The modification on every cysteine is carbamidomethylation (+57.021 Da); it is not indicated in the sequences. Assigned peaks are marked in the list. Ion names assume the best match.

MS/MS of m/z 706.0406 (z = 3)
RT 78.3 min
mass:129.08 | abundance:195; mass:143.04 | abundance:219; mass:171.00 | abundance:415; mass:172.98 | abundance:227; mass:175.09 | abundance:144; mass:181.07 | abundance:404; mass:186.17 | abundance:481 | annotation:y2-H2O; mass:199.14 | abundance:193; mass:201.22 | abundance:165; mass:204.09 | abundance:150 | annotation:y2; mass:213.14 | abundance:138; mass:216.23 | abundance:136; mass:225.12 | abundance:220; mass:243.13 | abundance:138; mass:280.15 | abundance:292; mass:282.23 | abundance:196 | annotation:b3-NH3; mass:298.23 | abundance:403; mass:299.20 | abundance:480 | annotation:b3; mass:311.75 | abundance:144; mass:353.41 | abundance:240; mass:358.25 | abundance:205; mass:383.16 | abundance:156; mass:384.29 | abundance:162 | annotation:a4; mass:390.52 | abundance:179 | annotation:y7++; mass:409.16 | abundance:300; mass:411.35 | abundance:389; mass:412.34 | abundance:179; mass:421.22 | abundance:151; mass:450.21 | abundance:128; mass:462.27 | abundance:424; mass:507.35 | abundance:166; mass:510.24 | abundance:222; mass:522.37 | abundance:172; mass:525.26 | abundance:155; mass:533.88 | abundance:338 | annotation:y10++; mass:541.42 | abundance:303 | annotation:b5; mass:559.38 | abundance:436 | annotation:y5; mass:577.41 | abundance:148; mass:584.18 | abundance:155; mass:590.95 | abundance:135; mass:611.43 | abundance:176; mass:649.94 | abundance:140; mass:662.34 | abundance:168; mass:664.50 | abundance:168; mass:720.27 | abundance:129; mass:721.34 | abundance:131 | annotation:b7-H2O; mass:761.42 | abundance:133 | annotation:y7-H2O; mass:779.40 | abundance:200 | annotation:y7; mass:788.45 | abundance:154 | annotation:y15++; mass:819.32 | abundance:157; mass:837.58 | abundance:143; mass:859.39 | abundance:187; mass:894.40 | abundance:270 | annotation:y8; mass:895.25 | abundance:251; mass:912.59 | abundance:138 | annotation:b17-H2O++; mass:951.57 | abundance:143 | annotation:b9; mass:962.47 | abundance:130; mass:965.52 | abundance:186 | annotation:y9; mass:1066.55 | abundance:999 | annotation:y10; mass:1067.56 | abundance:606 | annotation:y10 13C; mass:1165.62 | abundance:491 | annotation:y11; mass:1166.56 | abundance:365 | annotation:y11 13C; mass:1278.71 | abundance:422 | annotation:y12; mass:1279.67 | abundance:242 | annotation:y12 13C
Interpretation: LGQLEPTVLVTADGYHFAGK
Match confidence: 99%
Elemental formula: C97H150N24O29; Calculated mass: 2115.1001 Da; Mass error: -0.0 ppm; Cleavages seen: 10 of 19; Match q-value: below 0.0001; From protein: Acetoacetyl-CoA synthase (MSMEG_6024, A0R511); Position in protein: 180-199; Neutral mass: 2115.100 Da; Order not fixed by the main ion series: L1-Q3, L4-E5, P6-V8, G14-Y15, H16-A18, G19-K20

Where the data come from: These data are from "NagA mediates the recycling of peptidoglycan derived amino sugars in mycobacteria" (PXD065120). Taxon: Mycolicibacterium smegmatis. Cells grown in 7H9 to OD600 0.8, lysed by lysozyme, bead-beating and sonication; proteins run briefly on SDS-PAGE, in-gel trypsin digestion; nanoLC on Orbitrap Fusion, HCD, label-free. Protease for the digest: trypsin. The spectra were recorded on Orbitrap Fusion. Fragment masses are of low resolution, good to about 0.5 m/z.